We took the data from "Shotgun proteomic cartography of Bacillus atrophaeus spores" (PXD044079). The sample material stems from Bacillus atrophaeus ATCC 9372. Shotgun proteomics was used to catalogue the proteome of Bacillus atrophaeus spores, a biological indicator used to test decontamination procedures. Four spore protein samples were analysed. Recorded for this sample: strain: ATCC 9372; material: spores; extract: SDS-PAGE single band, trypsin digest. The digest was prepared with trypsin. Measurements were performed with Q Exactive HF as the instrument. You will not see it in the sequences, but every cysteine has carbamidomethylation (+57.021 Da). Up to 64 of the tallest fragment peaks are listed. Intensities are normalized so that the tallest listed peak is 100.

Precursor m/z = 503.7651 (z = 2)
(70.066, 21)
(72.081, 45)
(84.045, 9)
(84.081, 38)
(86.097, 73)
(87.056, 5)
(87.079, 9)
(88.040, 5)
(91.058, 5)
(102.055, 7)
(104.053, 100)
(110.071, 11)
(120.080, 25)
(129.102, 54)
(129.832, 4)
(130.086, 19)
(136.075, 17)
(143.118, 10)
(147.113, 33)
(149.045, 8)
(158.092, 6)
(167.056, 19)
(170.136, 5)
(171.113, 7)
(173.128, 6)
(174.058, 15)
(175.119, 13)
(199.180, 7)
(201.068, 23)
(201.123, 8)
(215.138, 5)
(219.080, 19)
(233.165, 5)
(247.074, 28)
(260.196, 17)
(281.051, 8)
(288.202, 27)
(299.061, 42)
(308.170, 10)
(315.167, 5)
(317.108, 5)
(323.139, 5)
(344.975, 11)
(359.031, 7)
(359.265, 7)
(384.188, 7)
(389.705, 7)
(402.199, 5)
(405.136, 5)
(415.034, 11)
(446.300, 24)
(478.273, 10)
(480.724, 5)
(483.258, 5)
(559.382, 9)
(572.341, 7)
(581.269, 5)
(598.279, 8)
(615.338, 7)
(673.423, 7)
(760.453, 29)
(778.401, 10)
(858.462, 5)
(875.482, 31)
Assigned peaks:
m/z 147.113: y1+ +K
m/z 260.196: y2+ +L
m/z 359.265: y3+ +V
m/z 446.300: y4+ +S
m/z 559.382: y5+ +I
m/z 673.423: y6+ +N
m/z 760.453: y7+ +S
m/z 875.482: y8+ +D
m/z 247.074: b2+ +MD
m/z 129.102: y1-H2O+
m/z 130.086: y1-NH3+
m/z 215.138: y4-NH3++
m/z 858.462: y8-NH3+
m/z 219.080: a2+
m/z 173.128: internal-IS-CO
m/z 201.123: internal-IS
m/z 315.167: internal-SNI
m/z 317.108: internal-DSN
m/z 402.199: internal-SNIS
m/z 72.081: imm. V
m/z 84.081: imm. K-NH3
m/z 86.097: imm. L/I
m/z 87.056: imm. N
m/z 88.040: imm. D
m/z 104.053: imm. M
Proposed sequence: MDSNISVLK
Chance of being right: 0.99
Modifications: none; Calculated mass: 1005.5165 Da; Explained intensity: 58%; Bonds covered: 8 of 8; Organism: Bacillus atrophaeus; Observed mass: 1005.516 Da